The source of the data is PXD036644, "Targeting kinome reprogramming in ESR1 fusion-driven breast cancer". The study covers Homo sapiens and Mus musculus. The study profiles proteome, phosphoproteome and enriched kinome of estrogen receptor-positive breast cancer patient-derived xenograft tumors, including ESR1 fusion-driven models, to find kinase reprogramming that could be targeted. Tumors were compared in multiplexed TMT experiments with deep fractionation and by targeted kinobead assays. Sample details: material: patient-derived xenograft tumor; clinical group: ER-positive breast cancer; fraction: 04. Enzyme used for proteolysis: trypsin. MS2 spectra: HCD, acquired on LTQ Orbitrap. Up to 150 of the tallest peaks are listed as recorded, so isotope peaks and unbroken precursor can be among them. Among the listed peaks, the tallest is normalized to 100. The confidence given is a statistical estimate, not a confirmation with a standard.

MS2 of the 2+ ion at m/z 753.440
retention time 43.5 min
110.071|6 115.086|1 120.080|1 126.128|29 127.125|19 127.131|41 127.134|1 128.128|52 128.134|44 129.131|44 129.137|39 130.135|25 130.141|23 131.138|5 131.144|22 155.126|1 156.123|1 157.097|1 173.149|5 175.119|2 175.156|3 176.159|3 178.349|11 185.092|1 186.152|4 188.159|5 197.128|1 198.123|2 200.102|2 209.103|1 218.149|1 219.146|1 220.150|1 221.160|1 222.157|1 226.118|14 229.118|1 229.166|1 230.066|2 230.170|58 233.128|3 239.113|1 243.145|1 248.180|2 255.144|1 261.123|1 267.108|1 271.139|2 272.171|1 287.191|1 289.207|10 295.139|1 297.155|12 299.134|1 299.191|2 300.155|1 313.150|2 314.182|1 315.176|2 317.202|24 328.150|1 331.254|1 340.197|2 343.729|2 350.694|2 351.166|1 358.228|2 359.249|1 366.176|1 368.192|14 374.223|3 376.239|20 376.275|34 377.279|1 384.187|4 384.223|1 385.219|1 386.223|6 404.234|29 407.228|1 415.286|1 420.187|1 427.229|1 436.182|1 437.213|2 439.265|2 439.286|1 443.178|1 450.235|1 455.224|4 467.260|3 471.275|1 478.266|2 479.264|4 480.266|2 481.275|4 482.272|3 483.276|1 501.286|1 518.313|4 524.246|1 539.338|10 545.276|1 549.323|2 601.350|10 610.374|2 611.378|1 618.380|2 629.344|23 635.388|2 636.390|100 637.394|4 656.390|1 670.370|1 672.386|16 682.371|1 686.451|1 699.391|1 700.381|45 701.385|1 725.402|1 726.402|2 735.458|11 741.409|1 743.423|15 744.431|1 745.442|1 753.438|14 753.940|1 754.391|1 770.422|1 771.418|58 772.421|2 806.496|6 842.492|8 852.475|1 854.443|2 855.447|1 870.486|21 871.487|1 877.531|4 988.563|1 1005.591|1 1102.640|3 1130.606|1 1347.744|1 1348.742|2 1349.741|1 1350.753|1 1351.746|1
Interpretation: (tmt)-SSPQAAVPYK(tmt)
Assignment confidence: almost certain
Calculated mass: 1504.8655 Da; Backbone bonds with an ion: 9 of 9
Matched peaks:
126.128: reporter ion
127.125: reporter ion
127.131: reporter ion
127.134: reporter ion
128.128: reporter ion
128.134: reporter ion
129.131: reporter ion
129.137: reporter ion
130.135: reporter ion
130.141: reporter ion
131.138: reporter ion
131.144: reporter ion
157.097: int(SP-CO)
185.092: int(SP)
197.128: int(VP)
198.123: int(PQ-CO)
200.102: int(QA)
226.118: int(PQ)
230.170: intact tag
233.128: int(PY-CO)
261.123: int(PY)
271.139: int(QAA)
289.207: a1
295.139: int(SPQ-H2O)
297.155: int(PQA)
313.150: int(SPQ)
317.202: b1
359.249: y1-NH3
368.192: int(PQAA)
376.239: a2
376.275: y1
377.279: y1 isotope
384.187: int(SPQA)
386.223: b2-H2O
404.234: b2
439.265: y6++
467.260: int(PQAAV)
501.286: b3
539.338: y2
601.350: a4
618.380: y3-H2O
629.344: b4
636.390: y3
637.394: y3 isotope
672.386: a5
682.371: b5-H2O
700.381: b5
701.385: b5 isotope
735.458: y4
743.423: a6
744.431: a6 isotope
753.438: prec++
753.940: prec++ isotope
771.418: b6
772.421: b6 isotope
806.496: y5
842.492: a7
852.475: b7-H2O
870.486: b7
871.487: b7 isotope
877.531: y6
988.563: y7-NH3
1005.591: y7
1102.640: y8
1130.606: b9